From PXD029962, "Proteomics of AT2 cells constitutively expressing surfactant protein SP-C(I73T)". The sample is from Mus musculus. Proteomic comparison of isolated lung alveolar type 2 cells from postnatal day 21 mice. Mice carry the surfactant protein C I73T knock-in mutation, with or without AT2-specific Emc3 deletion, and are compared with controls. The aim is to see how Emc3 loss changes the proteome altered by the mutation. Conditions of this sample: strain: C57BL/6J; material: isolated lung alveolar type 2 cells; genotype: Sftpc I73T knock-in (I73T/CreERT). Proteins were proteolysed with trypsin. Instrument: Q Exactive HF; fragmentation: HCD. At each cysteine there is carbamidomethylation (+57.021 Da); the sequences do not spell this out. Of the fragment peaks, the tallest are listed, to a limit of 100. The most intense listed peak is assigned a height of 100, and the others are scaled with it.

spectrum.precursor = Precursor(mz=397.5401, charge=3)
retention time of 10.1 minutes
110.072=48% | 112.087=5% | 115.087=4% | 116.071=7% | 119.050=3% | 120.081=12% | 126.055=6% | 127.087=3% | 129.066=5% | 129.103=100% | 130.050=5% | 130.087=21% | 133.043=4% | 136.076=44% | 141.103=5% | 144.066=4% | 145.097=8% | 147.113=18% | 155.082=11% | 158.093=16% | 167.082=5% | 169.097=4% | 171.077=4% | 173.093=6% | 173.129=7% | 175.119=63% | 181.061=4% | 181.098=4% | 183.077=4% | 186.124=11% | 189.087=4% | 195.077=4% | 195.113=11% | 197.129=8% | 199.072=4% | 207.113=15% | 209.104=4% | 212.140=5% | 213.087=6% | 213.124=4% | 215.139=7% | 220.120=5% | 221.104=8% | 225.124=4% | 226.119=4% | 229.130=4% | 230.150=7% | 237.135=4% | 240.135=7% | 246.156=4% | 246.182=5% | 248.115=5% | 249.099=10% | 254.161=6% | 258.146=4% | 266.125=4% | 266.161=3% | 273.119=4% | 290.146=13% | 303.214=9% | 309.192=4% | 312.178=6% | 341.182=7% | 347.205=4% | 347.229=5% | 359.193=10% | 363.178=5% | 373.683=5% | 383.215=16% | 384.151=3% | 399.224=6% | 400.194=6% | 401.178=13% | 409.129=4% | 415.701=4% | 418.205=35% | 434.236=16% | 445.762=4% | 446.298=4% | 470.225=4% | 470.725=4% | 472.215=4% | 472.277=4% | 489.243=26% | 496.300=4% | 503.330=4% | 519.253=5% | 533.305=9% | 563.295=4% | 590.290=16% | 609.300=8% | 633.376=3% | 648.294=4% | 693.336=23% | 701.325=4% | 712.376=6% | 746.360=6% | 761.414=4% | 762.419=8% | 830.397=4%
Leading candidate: TKELETAQDR
Estimated confidence: firm, 99%
Monoisotopic mass: 1189.5939 Da
Mass error: +3.8 ppm
Matched intensity: 26%
Backbone bonds with an ion: 8 of 9
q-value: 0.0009
Source protein: Nucleoprotein TPR (Tpr, F6ZDS4)
Neutral mass: 1189.598 Da
Order taken from the database: T1-K2
Ion assignments:
* 112.087 = imm. R-NH3
* 158.093 = y1-NH3
* 175.119 = y1
* 212.140 = b2-H2O
* 213.124 = b2-NH3
* 230.150 = b2
* 273.119 = y2-NH3
* 290.146 = y2
* 341.182 = b3-H2O
* 359.193 = b3
* 400.194 = y3-H2O
* 401.178 = y3-NH3
* 418.205 = y3
* 472.215 = y4-NH3
* 472.277 = b4
* 489.243 = y4
* 590.290 = y5
* 701.325 = y6-H2O
Likely co-fragmented peptide: AYQHCVSTAR, 3+, precursor 398.19. Ions: y2 246.156, y3 347.205, y4 434.236, y5 533.305, y6 693.336, y7 830.397